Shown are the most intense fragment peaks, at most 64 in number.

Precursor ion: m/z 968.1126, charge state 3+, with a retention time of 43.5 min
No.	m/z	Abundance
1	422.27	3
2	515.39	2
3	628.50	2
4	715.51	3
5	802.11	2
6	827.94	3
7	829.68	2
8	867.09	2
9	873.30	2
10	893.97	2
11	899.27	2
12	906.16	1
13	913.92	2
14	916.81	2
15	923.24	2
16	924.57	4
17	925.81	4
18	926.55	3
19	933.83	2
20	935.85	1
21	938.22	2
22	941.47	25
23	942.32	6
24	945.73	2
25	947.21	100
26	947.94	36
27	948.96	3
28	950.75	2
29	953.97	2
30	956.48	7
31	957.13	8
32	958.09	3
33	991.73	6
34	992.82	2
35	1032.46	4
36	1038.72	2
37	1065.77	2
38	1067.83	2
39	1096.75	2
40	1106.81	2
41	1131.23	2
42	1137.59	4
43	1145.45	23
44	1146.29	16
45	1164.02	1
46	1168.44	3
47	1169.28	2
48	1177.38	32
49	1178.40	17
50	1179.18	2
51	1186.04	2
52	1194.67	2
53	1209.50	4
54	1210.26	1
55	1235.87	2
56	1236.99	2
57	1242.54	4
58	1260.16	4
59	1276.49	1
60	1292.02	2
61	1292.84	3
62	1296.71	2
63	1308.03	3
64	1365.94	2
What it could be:
#1 C[Carbamidomethyl]C[Carbamidomethyl]TKPESERM[Oxidation]PC[Propionamide]TEDYLSLILNR | favoured
Precursor neutral mass: 2901.316 Da
Peak identities:
ion	m/z
y15-H2O++ or b15-H2O++	947.21
y19++	1177.38
y8	991.73
b3	422.27
y20+++	827.94
y6	715.51
y9	1106.81
y8 13C	992.82
y5	628.50
y4	515.39

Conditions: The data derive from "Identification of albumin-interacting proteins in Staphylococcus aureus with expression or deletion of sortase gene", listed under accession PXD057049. The sample is from Staphylococcus aureus. Albumin-bead pull-down of bacterial protein extracts; SDS-PAGE, 5 gel slices per lane, in-gel trypsin digestion; nano reverse-phase C18 LC-MS/MS on LTQ-Orbitrap Elite, data-dependent top-6, label-free quantification. Sample details: genotype: srtA deletion; treatment: albumin bait; extract: albumin pull-down. Proteolytic enzyme: trypsin. MS/MS on LTQ Orbitrap Elite, fragmentation by CID. Low-resolution MS/MS; allow 0.5 m/z on fragment masses.